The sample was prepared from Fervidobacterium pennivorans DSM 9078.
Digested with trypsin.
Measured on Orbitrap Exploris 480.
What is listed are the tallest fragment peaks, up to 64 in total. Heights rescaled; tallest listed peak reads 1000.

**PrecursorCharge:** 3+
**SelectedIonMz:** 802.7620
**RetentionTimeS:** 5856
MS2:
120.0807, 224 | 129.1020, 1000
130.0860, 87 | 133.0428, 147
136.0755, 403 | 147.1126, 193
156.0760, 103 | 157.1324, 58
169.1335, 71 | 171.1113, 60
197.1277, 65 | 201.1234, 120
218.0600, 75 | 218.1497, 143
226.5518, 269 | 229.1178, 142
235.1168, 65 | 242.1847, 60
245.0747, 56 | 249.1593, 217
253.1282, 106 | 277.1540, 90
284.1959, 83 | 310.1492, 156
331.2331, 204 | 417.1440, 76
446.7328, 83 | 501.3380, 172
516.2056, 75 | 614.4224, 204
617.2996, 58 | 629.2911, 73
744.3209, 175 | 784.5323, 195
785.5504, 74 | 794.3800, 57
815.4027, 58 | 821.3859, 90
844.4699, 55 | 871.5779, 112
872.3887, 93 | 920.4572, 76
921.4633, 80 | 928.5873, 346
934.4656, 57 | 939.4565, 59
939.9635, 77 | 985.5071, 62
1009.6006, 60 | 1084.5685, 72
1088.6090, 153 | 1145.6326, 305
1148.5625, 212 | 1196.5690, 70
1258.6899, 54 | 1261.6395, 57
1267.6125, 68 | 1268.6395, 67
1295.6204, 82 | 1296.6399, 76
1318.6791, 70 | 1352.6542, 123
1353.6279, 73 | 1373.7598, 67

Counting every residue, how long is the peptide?
The peptide is 23 residues long.

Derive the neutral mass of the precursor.
That works out to 2405.264 Da: (m/z − 1.00728) × 3.

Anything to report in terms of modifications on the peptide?
Yes - oxidation on M6 and carbamidomethylation on C13.

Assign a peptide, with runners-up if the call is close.
YLKPGM[Oxidation]DVLDLGC[Carbamidomethyl]GSGILGILAK
Assignment confidence: 99%

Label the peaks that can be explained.
147.1126 is y1 | 218.1497 is y2 | 331.2331 is y3 | 501.3380 is y5 | 614.4224 is y6 | 784.5323 is y8 | 928.5873 is y10 | 1088.6090 is y11 | 1145.6326 is y12 | 277.1540 is b2 | 821.3859 is b7 | 920.4572 is b8 | 1148.5625 is b10 | 1261.6395 is b11 | 1318.6791 is b12 | 129.1020 is y1-H2O | 130.0860 is y1-NH3 | 201.1234 is y2-NH3 | 1084.5685 is b10-CH4SO | 249.1593 is a2 | 171.1113 is int(LG) | 218.0600 is int(GC[Carbamidomethyl]) | 229.1178 is int(LD) | 242.1847 is int(LK) | 284.1959 is int(GIL) | 417.1440 is int(PGM[Oxidation]D) | 629.2911 is int(PGM[Oxidation]DVL) | 133.0428 is immonium C(cam) | 136.0755 is immonium Y | 921.4633 is b8+i

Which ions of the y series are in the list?
y1, y2, y3, y5, y6, y8, y10, y11 and y12.